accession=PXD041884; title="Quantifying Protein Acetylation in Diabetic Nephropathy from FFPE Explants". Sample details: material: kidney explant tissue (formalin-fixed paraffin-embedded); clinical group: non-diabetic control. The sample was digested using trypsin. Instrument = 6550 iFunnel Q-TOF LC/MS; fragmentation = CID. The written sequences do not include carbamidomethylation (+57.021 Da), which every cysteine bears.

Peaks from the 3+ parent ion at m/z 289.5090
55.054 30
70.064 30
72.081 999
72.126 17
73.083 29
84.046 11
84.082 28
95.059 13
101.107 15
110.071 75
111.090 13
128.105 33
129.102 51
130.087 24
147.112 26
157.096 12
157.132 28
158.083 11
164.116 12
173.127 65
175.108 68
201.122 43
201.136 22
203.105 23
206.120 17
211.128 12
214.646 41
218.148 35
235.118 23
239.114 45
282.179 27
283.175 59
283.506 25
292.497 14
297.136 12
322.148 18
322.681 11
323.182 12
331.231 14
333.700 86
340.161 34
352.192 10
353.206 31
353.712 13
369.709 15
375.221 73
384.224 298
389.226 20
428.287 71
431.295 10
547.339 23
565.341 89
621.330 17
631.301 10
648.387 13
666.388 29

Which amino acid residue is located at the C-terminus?
Lysine, symbol K.

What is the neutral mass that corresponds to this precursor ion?
The m/z less the proton mass (1.00728), all multiplied by 3, is 865.505 Da.

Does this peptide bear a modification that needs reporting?
No, none to report.

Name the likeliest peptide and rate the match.
VTTHPLAK [very strong]

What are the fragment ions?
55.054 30 unknown
70.064 30 imm P
72.081 999 imm V
72.126 17 unknown
73.083 29 imm V iso1
84.046 11 unknown
84.082 28 unknown
95.059 13 unknown
101.107 15 imm K
110.071 75 imm H
111.090 13 unknown
128.105 33 unknown
129.102 51 y1-H2O
130.087 24 y1-NH3
147.112 26 y1
157.096 12 unknown
157.132 28 unknown
158.083 11 unknown
164.116 12 unknown
173.127 65 a2
175.108 68 unknown
201.122 43 b2
201.136 22 unknown
203.105 23 unknown
206.120 17 unknown
211.128 12 unknown
214.646 41 y4^2+
218.148 35 y2
235.118 23 int HP
239.114 45 int TH
282.179 27 int PLA
283.175 59 y5^2+
283.506 25 precursor-H2O^3+
292.497 14 unknown
297.136 12 unknown
322.148 18 int TTH-H2O
322.681 11 unknown
323.182 12 unknown
331.231 14 y3
333.700 86 y6^2+
340.161 34 int TTH
352.192 10 unknown
353.206 31 unknown
353.712 13 unknown
369.709 15 unknown
375.221 73 y7-H2O^2+
384.224 298 y7^2+
389.226 20 unknown
428.287 71 y4
431.295 10 unknown
547.339 23 unknown
565.341 89 y5
621.330 17 unknown
631.301 10 unknown
648.387 13 y6-H2O
666.388 29 y6